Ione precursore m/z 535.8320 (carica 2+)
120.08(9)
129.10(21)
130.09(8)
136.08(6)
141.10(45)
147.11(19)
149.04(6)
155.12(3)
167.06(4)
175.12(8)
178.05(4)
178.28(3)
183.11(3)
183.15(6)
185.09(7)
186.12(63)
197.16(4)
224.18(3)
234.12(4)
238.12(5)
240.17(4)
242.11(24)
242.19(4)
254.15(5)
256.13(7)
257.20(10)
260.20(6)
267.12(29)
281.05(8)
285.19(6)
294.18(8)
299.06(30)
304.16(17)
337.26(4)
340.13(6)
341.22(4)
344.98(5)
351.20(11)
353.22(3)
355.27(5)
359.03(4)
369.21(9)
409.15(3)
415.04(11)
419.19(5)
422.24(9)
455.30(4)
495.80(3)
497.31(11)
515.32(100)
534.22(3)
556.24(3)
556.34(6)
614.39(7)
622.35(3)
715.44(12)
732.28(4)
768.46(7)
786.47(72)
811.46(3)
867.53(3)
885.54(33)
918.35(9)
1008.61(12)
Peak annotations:
m/z 147.11: y1
m/z 260.20: y2
m/z 515.32: y5
m/z 614.39: y6
m/z 715.44: y7
m/z 786.47: y8
m/z 885.54: y9
m/z 186.12: b1
m/z 285.19: b2
m/z 811.46: b8
m/z 129.10: y1-18
m/z 130.09: y1-17
m/z 242.19: y2-18
m/z 497.31: y5-18
m/z 768.46: y8-18
m/z 867.53: y9-18
m/z 257.20: a2
m/z 238.12: int. PGT-18
m/z 254.15: int. VPG
m/z 256.13: int. PGT
m/z 369.21: int. ATVP
Proposed peptide: (cam)-KVATVPGTLK [fairly confident] or K(cam)VATVPGTLK [doubtful]
PTMs: carbamidomethylation on the N-terminus
Mass error: -0.1 ppm
Matched intensity: 54%
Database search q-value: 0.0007
Neutral mass: 1069.649 Da
Order not fixed by the main ion series: P6-T8

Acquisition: Derived from Mus musculus. Sample conditions: strain: EGFP-SSC cell line; material: spermatogonial stem cell lysate; time: 48 h differentiation co-culture; extract: biotin-streptavidin peptide pull-down, on-bead digest. Protease used: trypsin. The mass spectrometer used for acquisition was Orbitrap Fusion Lumos. The software merged each recognised isotope cluster into one peak at charge 1.